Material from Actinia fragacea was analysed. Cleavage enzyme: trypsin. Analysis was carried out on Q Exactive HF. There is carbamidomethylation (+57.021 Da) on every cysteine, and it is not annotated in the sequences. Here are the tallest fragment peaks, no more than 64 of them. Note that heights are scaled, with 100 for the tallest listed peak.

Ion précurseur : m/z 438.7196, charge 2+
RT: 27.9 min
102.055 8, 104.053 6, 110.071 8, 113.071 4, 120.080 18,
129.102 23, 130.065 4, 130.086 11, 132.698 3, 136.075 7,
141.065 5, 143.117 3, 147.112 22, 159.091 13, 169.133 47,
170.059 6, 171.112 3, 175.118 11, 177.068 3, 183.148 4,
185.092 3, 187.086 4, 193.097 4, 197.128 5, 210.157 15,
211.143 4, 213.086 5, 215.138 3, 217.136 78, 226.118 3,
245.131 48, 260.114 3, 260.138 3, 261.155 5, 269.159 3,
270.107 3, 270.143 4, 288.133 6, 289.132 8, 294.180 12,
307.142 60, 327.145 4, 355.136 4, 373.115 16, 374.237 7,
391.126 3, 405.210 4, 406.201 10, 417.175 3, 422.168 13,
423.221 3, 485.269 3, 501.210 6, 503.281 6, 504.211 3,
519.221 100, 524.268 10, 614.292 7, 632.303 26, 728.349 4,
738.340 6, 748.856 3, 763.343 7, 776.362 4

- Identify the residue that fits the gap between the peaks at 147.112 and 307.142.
  A residue mass of 160.031, that of cysteine (C) with carbamidomethylation, matches the observed gap of 160.030.

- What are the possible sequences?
  #1 IMIPDCK | 99%

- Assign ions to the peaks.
  147.112 [y1], 307.142 [y2], 422.168 [y3], 519.221 [y4], 260.114 [y4(2+)], 632.303 [y5], 763.343 [y6], 245.131 [b2], 129.102 [y1-H2O], 130.086 [y1-NH3], 289.132 [y2-H2O], 501.210 [y4-H2O], 614.292 [y5-H2O], 217.136 [a2], 183.148 [internal IP-CO], 185.092 [internal PD-CO], 211.143 [internal IP], 213.086 [internal PD], 373.115 [internal PDC], 104.053 [imm. M]